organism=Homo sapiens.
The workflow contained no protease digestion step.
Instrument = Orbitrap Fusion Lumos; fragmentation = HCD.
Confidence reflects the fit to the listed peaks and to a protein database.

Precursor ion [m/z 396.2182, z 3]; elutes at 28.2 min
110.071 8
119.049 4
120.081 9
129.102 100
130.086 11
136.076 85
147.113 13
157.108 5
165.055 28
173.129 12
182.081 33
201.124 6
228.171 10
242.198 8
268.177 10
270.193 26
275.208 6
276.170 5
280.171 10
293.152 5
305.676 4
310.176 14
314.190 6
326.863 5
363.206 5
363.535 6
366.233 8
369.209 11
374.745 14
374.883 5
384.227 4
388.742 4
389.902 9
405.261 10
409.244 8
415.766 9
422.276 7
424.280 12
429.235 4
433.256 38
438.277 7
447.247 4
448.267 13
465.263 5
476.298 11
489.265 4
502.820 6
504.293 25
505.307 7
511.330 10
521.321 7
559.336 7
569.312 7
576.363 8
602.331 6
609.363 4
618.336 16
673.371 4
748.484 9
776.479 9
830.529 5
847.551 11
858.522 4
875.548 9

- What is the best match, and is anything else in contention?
  - RIYANM(+15.99)FKK, confident, 99%

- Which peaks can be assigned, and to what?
  immonium F 120.081
y1-H2O 129.102
y1-NH3 130.086
immonium Y 136.076
y1 147.113
a2 242.198
b2 270.193
y2 275.208
precursor-CH4SO³⁺ 374.883
a3 405.261
y3 422.276
b3 433.256
a4 476.298
b4 504.293
y4 569.312
b5 618.336
Likely co-fragmented peptide: KRYKSIVKY (3+, m/z 395.58): y1 182.081, y2 310.176, y3 409.244, b3 448.267, b4 576.363, y5 609.363, b6 776.479, b7 875.548